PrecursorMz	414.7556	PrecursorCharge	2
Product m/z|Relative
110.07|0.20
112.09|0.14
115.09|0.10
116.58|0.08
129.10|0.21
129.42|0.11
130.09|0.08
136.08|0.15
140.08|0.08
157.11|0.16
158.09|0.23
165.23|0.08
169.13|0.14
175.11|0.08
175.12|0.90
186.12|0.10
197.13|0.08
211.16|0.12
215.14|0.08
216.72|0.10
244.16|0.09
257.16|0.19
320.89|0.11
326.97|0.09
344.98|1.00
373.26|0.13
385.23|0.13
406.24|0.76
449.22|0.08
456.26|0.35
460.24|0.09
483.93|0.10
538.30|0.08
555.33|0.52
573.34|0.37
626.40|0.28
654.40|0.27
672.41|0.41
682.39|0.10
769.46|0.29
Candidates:
* RVAEVVR (confidence 0.99)
Modified residues: none
Error: -1.3 ppm
Intensity explained: 55%
Cleavages seen: 5 of 6
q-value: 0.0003
Taxon: Mycobacterium tuberculosis
Fragment annotation:
ion	m/z
immonium R-NH3	112.09
y(1)-H2O	157.11
y(1)-NH3	158.09
y(1)	175.12
y(2)-NH3	257.16
y(3)	373.26
prec-NH3^2	406.24
b(4)	456.26
b(5)-NH3	538.30
b(5)	555.33
y(5)	573.34
a(6)	626.40
b(6)	654.40
y(6)	672.41

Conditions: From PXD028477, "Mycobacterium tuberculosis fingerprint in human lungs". The study's record names Homo sapiens and Mycobacterium tuberculosis H37Rv. The sample: material: exhaled breath condensate; extract: total protein, trypsin digest. The peptides result from digestion with trypsin. Recorded on Q Exactive HF-X.